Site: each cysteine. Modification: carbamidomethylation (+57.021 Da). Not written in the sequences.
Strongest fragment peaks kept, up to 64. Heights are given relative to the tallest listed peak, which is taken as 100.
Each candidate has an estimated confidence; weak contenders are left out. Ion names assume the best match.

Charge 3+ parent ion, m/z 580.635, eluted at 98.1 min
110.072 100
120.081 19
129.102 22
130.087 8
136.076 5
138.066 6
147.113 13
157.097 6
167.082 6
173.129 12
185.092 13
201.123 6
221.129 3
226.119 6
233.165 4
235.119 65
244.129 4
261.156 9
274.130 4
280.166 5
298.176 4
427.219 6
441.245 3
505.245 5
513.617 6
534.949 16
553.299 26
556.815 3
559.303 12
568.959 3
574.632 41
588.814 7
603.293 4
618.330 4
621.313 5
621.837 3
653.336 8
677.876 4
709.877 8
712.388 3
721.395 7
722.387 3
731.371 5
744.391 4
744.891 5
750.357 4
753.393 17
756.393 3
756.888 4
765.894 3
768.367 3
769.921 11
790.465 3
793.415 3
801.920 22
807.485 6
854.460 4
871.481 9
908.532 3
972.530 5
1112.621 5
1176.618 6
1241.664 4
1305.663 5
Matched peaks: 110.072 is immonium H, 120.081 is immonium F, 129.102 is y1-H2O, 130.087 is y1-NH3, 147.113 is y1, 157.097 is internal-PS-CO, 167.082 is internal-PS-H2O, 173.129 is internal-SI-CO, 185.092 is internal-PS, 201.123 is internal-SI, 235.119 is b2, 244.129 is y2-NH3, 261.156 is y2, 280.166 is internal-PSI-H2O, 298.176 is internal-PSI, 427.219 is internal-PSIE, 441.245 is y4-CH4SO, 505.245 is y4, 534.949 is y14 3+, 556.815 is y10-CH4SO 2+, 559.303 is prec-CH4SO 3+, 574.632 is prec-H2O 3+, 588.814 is y10 2+, 603.293 is b6-H2O, 618.330 is y5, 653.336 is y11 2+, 677.876 is y12-CH4SO 2+, 709.877 is y12 2+, 721.395 is y13-CH4SO 2+, 731.371 is b13-H2O 2+, 744.391 is y13-H2O 2+, 744.891 is y13-H2O 2+ isotope, 750.357 is b7-H2O, 753.393 is y13 2+, 768.367 is b7, 769.921 is y14-CH4SO 2+, 801.920 is y14 2+, 807.485 is y7-CH4SO, 854.460 is y7-NH3, 871.481 is y7, 908.532 is y8-CH4SO, 972.530 is y8, 1112.621 is y10-CH4SO, 1176.618 is y10, 1241.664 is y11-CH4SO, 1305.663 is y11
Putative IDs:
* HPSIEGFTPRLPM[Oxidation]NK	0.99
Formula: C77H122N22O22S
Calculated mass: 1738.8825 Da
Share of listed intensity explained: 85%
Cleavages seen: 11 of 14
From protein: Carbamoyl-phosphate synthase [ammonia], mitochondrial (CPS1, P31327)
Protein's organism: Homo sapiens
Neutral mass: 1738.883 Da
Order taken from the database: G6-F7, P9-R10, P12-M13

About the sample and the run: Source organism: Homo sapiens. Sample details: method: Q Exactive, LC-MS/MS. Fragmentation | HCD.